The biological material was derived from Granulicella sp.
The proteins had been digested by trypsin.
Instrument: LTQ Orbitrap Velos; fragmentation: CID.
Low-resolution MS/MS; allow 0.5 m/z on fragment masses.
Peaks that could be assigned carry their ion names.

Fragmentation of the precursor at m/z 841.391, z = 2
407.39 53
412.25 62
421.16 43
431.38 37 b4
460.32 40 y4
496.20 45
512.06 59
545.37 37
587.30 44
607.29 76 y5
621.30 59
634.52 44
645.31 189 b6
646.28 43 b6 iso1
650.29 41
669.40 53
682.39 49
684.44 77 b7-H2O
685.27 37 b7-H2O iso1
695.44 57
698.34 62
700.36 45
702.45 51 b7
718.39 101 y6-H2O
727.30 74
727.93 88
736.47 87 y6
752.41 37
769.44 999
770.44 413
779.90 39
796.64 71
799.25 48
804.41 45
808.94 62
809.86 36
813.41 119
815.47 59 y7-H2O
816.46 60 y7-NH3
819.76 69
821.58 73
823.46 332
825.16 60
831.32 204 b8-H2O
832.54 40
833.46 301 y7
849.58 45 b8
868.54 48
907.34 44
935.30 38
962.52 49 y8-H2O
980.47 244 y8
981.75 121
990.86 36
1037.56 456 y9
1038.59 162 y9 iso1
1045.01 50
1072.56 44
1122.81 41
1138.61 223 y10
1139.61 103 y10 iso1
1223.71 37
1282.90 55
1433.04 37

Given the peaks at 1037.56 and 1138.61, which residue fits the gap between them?
They sit 101.05 apart, and that matches threonine (T) (residue mass 101.05).

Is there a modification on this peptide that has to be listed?
Yes, it carries oxidation on M11.

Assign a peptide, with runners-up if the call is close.
1. DISDLTGFPEM[Oxidation]LDGR (99%)

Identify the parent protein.
Bifunctional purine biosynthesis protein PurH (purH, A0A7W8E3X3, Granulicella aggregans), residues 66 to 80.

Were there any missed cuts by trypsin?
None were missed.